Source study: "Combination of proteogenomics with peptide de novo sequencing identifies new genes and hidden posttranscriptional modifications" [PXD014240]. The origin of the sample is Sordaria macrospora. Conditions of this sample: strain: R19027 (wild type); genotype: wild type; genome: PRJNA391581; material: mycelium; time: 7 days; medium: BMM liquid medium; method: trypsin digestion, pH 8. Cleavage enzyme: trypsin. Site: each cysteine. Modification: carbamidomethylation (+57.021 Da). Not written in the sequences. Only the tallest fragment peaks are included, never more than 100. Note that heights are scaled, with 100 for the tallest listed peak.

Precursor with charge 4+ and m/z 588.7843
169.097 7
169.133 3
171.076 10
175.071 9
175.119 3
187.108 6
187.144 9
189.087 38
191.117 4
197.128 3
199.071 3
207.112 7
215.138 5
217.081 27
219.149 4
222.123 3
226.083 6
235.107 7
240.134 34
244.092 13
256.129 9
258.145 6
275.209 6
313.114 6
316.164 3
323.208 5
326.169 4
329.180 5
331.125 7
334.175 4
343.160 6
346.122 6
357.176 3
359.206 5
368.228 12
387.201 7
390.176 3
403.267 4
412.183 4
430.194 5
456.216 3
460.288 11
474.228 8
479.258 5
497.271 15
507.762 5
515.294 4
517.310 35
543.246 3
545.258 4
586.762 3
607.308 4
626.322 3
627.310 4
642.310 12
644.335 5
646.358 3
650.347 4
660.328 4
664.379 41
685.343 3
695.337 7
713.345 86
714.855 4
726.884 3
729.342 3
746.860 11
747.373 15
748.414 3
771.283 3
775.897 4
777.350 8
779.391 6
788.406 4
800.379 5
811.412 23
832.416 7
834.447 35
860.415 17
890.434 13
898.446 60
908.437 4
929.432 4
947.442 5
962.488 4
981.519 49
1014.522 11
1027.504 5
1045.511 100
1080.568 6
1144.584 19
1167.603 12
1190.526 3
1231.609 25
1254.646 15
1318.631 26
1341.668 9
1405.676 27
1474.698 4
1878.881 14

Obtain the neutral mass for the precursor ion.
Subtract 1.00728 from the m/z and multiply the result by 4: 2351.108 Da.

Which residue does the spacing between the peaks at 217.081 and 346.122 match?
The gap is 129.041, which matches glutamate (E), residue mass 129.043.

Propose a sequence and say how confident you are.
- SEEKPAAFSSSSVFSM[Oxidation]FGGGAKK: near certain

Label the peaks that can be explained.
169.10: int. PA
175.07: int. SS
187.11: int. SV
189.09: a(2)
199.07: b(2)-H2O
207.11: int. FS-CO
217.08: b(2)
235.11: int. FS
240.13: int. PAA
258.15: int. EK
275.21: y(2)
316.16: int. SVF-H2O
334.18: int. SVF
346.12: b(3)
357.18: b(7)++
368.23: int. KPAA
387.20: int. PAAF
403.27: y(4)
456.22: b(4)-H2O
460.29: y(5)
517.31: y(6)
607.31: y(12)-H2O++
642.31: b(6)
664.38: y(7)
695.34: b(7)-H2O
713.35: b(7)
714.86: y(15)-CH4SO++
746.86: y(15)++
811.41: y(8)
832.42: a(8)
834.45: y(9)-CH4SO
860.42: b(8)
898.45: y(9)
929.43: b(9)-H2O
947.44: b(9)
981.52: y(10)-CH4SO
1027.50: y(10)-H2O
1045.51: y(10)
1144.58: y(11)
1190.53: b(12)-H2O
1231.61: y(12)
1254.65: y(13)-CH4SO
1318.63: y(13)
1405.68: y(14)
1474.70: y(15)-H2O
1878.88: y(19)